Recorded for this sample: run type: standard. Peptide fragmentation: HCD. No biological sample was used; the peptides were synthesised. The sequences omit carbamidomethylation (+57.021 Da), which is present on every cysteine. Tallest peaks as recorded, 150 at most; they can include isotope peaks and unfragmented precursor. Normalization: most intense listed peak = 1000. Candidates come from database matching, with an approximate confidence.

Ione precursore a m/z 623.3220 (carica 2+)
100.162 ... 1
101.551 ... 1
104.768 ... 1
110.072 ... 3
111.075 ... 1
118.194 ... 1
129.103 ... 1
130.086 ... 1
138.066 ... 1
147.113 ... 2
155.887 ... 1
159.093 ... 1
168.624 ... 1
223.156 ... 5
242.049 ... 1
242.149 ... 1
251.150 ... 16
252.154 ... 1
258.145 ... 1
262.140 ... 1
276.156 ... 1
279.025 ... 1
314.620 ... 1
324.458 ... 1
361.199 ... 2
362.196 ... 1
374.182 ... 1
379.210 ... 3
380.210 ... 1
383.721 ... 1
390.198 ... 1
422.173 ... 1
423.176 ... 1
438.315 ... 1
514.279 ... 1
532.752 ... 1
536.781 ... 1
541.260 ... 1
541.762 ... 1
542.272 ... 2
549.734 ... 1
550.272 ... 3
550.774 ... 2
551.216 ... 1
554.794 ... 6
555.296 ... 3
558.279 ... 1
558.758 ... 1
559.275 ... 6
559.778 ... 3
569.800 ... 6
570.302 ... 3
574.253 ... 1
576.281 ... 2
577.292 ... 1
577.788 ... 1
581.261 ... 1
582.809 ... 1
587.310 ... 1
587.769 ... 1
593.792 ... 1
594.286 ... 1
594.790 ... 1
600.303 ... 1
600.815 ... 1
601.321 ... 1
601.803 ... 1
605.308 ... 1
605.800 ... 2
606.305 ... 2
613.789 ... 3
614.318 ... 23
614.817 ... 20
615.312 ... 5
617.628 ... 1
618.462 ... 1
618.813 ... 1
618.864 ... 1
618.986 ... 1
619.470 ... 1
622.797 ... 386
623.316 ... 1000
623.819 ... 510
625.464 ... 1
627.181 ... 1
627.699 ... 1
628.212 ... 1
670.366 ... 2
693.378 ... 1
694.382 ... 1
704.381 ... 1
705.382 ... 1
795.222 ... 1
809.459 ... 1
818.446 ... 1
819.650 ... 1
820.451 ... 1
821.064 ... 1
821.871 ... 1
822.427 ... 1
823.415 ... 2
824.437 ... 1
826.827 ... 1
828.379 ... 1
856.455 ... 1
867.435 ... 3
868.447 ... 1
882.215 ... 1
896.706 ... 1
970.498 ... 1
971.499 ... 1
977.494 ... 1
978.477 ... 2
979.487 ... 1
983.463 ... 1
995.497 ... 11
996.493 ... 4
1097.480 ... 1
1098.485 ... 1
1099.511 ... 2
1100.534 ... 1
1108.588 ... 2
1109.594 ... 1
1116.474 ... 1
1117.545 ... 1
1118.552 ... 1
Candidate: HLQYKWNEK
Confidence: confident
PTMs: none; Backbone bonds with an ion: 8 of 8; Neutral mass: 1244.629 Da
Assigned peaks: 614.32 (prec-H2O^2+); 614.82 (prec-H2O^2+ isotope); 251.15 (b2); 995.50 (y7); 554.79 (y8^2+); 223.16 (a2); 996.49 (y7 isotope); 550.27 (b8^2+); 867.44 (y6); 110.07 (imm(H)); 555.30 (y8^2+ isotope); 379.21 (b3); 1108.59 (y8); 606.31 (QYKW internal); 576.28 (y4); 147.11 (y1); 978.48 (y7-NH3); 550.77 (b8^2+ isotope); 542.27 (b4); 670.37 (b5); 361.20 (b3-H2O); 129.10 (y1-H2O); 704.38 (y5); 252.15 (b2 isotope); 1109.59 (y8 isotope); 390.20 (y3); 276.16 (y2); 856.46 (b6); 977.49 (y7-H2O); 970.50 (b7); 541.76 (b8-NH3^2+); 130.09 (y1-NH3); 541.26 (b8-H2O^2+); 979.49 (y7-NH3 isotope); 380.21 (b3 isotope); 258.15 (y2-H2O); 558.28 (y4-H2O); 971.50 (b7 isotope); 242.15 (LQ internal); 705.38 (y5 isotope); 514.28 (a4); 159.09 (imm(W)); 111.08 (imm(H) isotope)
Probably mixed in: PYRYIECDK, charge 2, m/z 622.29; its peaks: 262.14 (y2); 422.17 (y3); 551.22 (y4); 693.38 (b5); 983.46 (y7); 1097.48 (b8)